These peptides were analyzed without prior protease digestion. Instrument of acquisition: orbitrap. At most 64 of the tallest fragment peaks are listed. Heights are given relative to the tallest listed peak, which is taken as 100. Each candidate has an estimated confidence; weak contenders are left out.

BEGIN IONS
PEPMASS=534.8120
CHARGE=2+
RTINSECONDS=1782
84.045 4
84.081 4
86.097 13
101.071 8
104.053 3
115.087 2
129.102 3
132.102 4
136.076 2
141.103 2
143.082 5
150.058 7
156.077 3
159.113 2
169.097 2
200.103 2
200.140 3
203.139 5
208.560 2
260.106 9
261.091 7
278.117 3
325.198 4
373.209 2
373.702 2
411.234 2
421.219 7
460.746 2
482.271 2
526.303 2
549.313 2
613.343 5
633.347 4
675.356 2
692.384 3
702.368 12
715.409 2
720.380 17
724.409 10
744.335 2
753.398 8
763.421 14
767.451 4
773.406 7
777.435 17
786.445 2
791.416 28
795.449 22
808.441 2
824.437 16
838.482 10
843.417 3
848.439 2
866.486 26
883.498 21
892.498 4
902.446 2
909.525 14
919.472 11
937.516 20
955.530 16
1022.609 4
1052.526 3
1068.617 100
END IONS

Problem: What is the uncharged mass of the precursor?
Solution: It comes to 1067.609 Da, via (m/z − 1.00728) × 2.

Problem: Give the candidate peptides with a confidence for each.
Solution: IPRDNKAAAL
Assignment confidence: 99%

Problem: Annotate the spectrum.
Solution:
84.081	immonium K-NH3
86.097	immonium L/I
132.102	y(1)
203.139	y(2)
460.746	b(9)-NH3++
482.271	b(4)
526.303	prec-NH3++
702.368	y(7)
724.409	b(6)
767.451	a(7)
777.435	b(7)-H2O
795.449	b(7)
866.486	b(8)
909.525	a(9)
937.516	b(9)
955.530	y(9)
1068.617	prec
Another precursor seems to contribute: APRPPNSAQM, charge 2, m/z 534.77; its peaks: y(1) 150.058, b(2) 169.097, y(2) 278.117, b(3) 325.198, b(6) 633.347, b(7) 720.380, y(7) 744.335, b(8) 791.416, b(9) 919.472